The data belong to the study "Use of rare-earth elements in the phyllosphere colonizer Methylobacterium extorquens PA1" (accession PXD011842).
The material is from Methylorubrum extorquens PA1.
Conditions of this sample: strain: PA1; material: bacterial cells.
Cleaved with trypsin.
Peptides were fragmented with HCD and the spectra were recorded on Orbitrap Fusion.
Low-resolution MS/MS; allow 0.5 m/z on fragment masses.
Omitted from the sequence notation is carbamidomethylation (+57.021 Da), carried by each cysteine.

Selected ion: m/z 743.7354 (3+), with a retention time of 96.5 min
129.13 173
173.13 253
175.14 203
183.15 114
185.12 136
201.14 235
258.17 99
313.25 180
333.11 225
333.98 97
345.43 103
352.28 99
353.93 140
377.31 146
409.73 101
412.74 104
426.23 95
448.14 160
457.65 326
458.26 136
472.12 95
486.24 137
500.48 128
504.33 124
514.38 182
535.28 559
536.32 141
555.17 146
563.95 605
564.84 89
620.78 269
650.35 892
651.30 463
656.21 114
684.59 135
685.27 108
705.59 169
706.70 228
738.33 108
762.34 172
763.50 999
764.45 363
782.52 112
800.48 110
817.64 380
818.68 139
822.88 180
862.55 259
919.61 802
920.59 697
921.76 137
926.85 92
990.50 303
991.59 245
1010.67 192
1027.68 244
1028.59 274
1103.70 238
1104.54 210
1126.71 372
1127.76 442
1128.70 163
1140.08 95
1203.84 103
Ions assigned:
  175.14 y1
  333.11 y3
  448.14 y4
  535.28 y5
  650.35 y6
  763.50 y7
  862.55 y8
  919.61 y9
  990.50 y10
  1103.70 y11
  201.14 b2
  258.17 b3
  504.33 b5
  817.64 b8
  1027.68 b10
  1126.71 b11
  563.95 b11^2+
  620.78 b12^2+
  656.21 b13^2+
  684.59 b14^2+
  183.15 b2-H2O
  800.48 b8-NH3
  1010.67 b10-NH3
  173.13 a2
  377.31 a4
  536.32 y5 M+1
  651.30 y6 M+1
  764.45 y7 M+1
  818.68 b8 M+1
  991.59 y10 M+1
  1104.54 y11 M+1
Best match: TVGFVANQPLVLAGVLDSDASR
ID confidence: very strong, 99%
Alternatives: n/a
Chemical formula: C98H161N27O32
Calculated monoisotopic mass: 2228.1801 Da
Intensity explained: 63%